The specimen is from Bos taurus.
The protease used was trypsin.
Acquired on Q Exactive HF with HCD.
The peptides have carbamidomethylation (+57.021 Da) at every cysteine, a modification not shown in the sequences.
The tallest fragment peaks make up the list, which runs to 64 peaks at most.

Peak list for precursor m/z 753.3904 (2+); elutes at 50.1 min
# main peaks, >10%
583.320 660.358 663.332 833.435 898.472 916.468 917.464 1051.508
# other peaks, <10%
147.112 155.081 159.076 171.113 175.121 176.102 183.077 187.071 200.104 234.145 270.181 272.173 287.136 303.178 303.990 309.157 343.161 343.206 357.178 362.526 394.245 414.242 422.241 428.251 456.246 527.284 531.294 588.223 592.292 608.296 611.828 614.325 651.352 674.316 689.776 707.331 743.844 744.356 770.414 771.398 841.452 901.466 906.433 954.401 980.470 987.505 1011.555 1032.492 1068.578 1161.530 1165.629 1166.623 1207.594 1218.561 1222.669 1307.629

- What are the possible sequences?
  1. GEPGPGLGAGVAEAAPR 99%

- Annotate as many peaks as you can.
  - y1, 175.12
- y2, 272.17
- y3, 343.21
- y4, 414.24
- y6, 614.33
- y8, 770.41
- y9, 841.45
- y10, 898.47
- y11, 1011.56
- y12, 1068.58
- y13, 1165.63
- y13 2+, 583.32
- y14 2+, 611.83
- y15 2+, 660.36
- b2, 187.07
- b7, 608.30
- y15-H2O 2+, 651.35
- a2, 159.08
- int(PG), 155.08
- int(GL), 171.11
- int(PGPG), 309.16
- int(AEAA), 343.16
- int(GVAE), 357.18
- int(PGPGL), 422.24

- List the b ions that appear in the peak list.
  b2 and b7.

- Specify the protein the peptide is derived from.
  Reticulon (RTN1, E1BP30), residues 45 to 61.